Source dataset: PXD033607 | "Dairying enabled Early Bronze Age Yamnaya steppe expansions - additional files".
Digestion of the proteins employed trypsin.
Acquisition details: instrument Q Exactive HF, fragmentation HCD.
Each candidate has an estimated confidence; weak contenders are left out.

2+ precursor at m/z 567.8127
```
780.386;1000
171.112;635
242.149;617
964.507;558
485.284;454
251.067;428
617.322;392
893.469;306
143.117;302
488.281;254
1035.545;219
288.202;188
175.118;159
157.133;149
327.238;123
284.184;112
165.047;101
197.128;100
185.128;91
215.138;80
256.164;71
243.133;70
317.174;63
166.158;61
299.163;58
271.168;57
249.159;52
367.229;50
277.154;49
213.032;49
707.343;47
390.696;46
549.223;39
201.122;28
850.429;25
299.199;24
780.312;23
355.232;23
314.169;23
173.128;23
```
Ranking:
1. VAALYEAELR (99%)
Molecular formula: C51H83N13O16
Calculated mass: 1133.6081 Da
Precursor error: +2.4 ppm
Matched intensity: 76%
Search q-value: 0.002
Peak labels: a2 = 143.117 | internal AL-CO = 157.133 | b2 = 171.112 | y1 = 175.118 | internal AL = 185.128 | internal EL-CO = 215.138 | b3 = 242.149 | internal EL = 243.133 | internal LY-CO = 249.159 | internal AAL = 256.164 | internal LY = 277.154 | y2 = 288.202 | internal AEL = 314.169 | a4 = 327.238 | b4 = 355.232 | y6++ = 390.696 | y4 = 488.281 | y5 = 617.322 | y6 = 780.386 | y7 = 893.469 | y8 = 964.507 | y9 = 1035.545